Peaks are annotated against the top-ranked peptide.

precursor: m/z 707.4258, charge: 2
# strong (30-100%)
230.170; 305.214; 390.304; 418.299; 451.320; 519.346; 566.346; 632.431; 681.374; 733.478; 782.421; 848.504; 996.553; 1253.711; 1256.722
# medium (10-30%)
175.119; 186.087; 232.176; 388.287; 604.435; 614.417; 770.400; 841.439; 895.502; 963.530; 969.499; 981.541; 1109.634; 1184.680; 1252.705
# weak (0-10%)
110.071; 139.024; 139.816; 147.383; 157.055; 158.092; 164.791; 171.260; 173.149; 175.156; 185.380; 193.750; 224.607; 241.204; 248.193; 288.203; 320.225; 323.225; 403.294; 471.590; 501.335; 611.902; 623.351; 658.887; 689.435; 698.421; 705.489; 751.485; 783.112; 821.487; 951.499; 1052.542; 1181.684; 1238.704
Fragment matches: 451.320 is y1 +K[TMTpro] | 566.346 is y2 +D | 681.374 is y3 +N[Deamidated] | 782.421 is y4 +T | 895.502 is y5 +I | 996.553 is y6 +T | 418.299 is b1 +[TMTpro]-I | 519.346 is b2 +T | 632.431 is b3 +I | 733.478 is b4 +T | 848.504 is b5 +N[Deamidated] | 963.530 is b6 +D | 501.335 is b2-H2O | 614.417 is b3-H2O | 390.304 is a1 | 604.435 is a3 | 698.421 is precursor-H2O++ | 305.214 is whole tag
ID: [TMTpro]-ITITN[Deamidated]DK[TMTpro] (99%)
Modifications: a TMTpro tag on the N-terminus, deamidation on N5 and a TMTpro tag on K7
Calculated mass: 1412.8372 Da
Intensity explained: 65%
Backbone bonds with an ion: 6 of 6
Observed mass: 1412.837 Da
Order taken from the database: none

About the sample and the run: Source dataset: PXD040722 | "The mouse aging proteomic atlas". The sample under study is from Mus musculus. Conditions of this sample: strain: C57BL/6J; genotype: wild type; mixed in run: ages 6, 15, 24 and 30 months. The proteins had been digested by trypsin. What were the spectra measured on? Orbitrap Fusion Lumos.